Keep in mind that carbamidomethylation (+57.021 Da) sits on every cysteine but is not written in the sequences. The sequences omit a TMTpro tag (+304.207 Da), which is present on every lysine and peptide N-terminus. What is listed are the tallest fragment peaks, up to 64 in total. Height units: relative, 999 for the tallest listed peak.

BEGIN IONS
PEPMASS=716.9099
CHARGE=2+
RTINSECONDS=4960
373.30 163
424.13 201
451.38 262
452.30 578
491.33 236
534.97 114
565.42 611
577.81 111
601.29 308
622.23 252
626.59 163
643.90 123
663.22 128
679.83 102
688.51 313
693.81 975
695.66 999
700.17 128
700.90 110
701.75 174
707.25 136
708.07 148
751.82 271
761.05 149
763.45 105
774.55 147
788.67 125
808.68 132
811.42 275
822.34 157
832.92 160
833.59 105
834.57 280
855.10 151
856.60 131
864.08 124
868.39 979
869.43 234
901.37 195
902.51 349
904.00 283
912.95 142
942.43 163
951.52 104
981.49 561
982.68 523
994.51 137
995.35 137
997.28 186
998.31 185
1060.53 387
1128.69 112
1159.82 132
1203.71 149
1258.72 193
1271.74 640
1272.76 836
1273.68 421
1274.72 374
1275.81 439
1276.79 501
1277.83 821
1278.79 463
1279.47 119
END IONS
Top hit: FIGPS[Formyl]PEVVR, strong
PTMs: formylation on S5
Monoisotopic mass: 1431.8047 Da
Precursor error: +0.4 ppm
Bond coverage: 6 of 9
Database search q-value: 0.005
Precursor neutral mass: 1431.805 Da
Stretches of unproven order: P4-S5, P6-E7
Peak annotations:
* 868.39 = y8
* 565.42 = b2
* 452.30 = b1
* 981.49 = y9
* 1060.53 = b7
* 834.57 = b5
* 811.42 = y7
* 622.23 = b3
* 491.33 = y9++
* 869.43 = y8 M+1
* 1258.72 = b9
* 373.30 = y3
* 708.07 = p-H2O++

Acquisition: Organism(s): Mus musculus. Sample details: material: liver; mixed channels: liver from 8 mouse strains (129S1/SvImJ, A/J, C57BL/6J, CAST/EiJ, NOD/ShiLtJ, NZO/HlLtJ, PWK/PhJ, WSB/EiJ). enzyme=trypsin. The measurements used Orbitrap Eclipse as the mass spectrometer and CID for fragmentation. Fragment tolerance: 0.5 m/z.